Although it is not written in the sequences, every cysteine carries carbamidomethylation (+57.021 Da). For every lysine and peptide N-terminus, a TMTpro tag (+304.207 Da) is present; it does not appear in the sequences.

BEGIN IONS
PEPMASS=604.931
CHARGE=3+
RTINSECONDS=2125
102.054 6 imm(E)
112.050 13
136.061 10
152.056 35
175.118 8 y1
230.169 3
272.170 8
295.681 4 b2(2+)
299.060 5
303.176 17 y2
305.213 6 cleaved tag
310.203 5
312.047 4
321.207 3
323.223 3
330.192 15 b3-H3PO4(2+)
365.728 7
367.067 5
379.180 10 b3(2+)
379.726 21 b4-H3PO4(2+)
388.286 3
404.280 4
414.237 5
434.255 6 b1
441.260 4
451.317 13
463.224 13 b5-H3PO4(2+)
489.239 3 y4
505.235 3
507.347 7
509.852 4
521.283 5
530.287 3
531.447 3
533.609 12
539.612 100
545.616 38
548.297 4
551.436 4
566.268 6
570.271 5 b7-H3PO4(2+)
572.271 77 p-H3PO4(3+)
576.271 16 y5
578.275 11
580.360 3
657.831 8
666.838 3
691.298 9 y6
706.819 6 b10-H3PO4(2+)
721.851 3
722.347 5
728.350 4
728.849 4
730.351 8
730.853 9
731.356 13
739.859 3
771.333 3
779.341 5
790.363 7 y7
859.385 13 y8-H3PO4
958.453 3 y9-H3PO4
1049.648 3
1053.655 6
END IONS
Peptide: ERS[Phospho]VS[Phospho]VDSGEQR
Estimated confidence: firm
Modified residues: phosphorylation on S3 and phosphorylation on S5; Calculated mass: 1811.7777 Da; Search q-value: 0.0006; Precursor neutral mass: 1811.771 Da; Residues whose order the peaks leave open: V4-S5, G9-E10

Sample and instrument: Experimental condition: fraction: 1. The proteins had been digested by trypsin. The data were collected using HCD fragmentation.